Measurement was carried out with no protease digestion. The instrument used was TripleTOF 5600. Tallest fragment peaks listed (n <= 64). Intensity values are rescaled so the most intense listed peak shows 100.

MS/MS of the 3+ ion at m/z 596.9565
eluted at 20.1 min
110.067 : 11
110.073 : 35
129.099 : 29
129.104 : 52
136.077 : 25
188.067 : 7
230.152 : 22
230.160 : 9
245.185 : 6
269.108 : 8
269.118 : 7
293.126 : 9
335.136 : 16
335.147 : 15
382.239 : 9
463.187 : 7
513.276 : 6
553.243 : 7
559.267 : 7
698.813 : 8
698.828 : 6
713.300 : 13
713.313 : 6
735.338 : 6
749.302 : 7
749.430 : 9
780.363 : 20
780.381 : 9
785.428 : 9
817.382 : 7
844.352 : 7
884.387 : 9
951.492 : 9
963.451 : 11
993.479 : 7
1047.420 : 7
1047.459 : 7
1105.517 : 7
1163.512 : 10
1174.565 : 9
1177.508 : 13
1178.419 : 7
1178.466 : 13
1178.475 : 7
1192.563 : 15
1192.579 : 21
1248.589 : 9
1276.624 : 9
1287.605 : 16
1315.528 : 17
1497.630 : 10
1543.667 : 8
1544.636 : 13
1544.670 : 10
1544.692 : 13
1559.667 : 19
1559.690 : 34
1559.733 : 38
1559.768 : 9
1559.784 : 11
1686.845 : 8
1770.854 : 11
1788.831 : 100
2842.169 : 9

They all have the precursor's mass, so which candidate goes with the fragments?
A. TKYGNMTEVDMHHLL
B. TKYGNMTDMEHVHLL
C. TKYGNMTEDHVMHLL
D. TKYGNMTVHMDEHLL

Answer C: TKYGNMTEDHVMHLL. b and y ions matched to peaks: 8 for A, 8 for B, 11 for C and 9 for D.

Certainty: very high, 99%
Ion assignments: immonium H at 110.073 | immonium Y at 136.077 | b(2) at 230.152 | y(2) at 245.185 | int(YGN) at 335.136 | y(3) at 382.239 | y(4) at 513.276 | y(12)^2 at 698.828 | y(6) at 749.430 | y(13)^2 at 780.363 | y(8) at 993.479 | b(10) at 1177.508 | b(13) at 1544.670 | y(13) at 1559.690 | prec at 1788.831